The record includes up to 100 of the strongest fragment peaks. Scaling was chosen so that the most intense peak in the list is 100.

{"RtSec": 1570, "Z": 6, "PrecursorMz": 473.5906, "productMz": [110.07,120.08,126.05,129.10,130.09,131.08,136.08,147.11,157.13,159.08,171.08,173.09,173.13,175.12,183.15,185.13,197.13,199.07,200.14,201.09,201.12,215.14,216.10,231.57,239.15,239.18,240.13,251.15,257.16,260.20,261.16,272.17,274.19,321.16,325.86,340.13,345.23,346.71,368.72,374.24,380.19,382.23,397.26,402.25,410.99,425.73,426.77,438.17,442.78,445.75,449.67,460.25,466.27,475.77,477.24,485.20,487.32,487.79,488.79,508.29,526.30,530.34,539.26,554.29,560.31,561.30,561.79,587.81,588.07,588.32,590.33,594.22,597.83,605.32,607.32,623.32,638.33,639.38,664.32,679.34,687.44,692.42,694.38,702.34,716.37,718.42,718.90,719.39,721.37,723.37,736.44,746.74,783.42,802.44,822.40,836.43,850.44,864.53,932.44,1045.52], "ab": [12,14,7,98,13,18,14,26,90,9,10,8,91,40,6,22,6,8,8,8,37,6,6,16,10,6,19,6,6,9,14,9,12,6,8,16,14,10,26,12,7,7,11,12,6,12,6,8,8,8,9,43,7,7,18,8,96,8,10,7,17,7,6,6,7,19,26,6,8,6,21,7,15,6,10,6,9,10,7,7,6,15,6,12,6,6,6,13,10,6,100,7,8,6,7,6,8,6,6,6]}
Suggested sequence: AIQSAESIKSQKEEISDQKPIEHIK
Posterior probability: 0.90
Calculated monoisotopic mass: 2835.4978 Da
Share of listed intensity explained: 35%
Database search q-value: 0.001
From protein: SWI/SNF complex subunit SWI3 (SWI3, P32591)
Marked peaks:
imm(H)	110.07
y1-H2O	129.10
y1-NH3	130.09
y1	147.11
a2	157.13
b2	185.13
y2	260.20
y6++	368.72
int(IEH)	380.19
y3	397.26
int(PIEH)	477.24
y8-H2O++	487.79
y4-H2O	508.29
y4	526.30
int(PIEHI)	590.33
y10++	597.83
y5	639.38
y6-H2O	718.42
y12++	718.90
y6	736.44
y13++	783.42
y7	864.53

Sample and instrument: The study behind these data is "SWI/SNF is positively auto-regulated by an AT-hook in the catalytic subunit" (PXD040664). The material is from Saccharomyces cerevisiae. FLAG-purified SWI/SNF with 29N59 nucleosomes and Gal4-VP16, BS3 crosslinked, TCA precipitated, reduced, alkylated, trypsin digested, C18 desalted, strong cation exchange fractionated; LTQ Orbitrap Elite; pLink and Nexus crosslink search. Conditions of this sample: material: purified SWI/SNF complex bound to nucleosomes; treatment: BS3 crosslinking; dose: 115 uM BS3; time: 2 h crosslinking. The digestion used trypsin. Instrument used: LTQ Orbitrap Elite. Fragmentation used: HCD.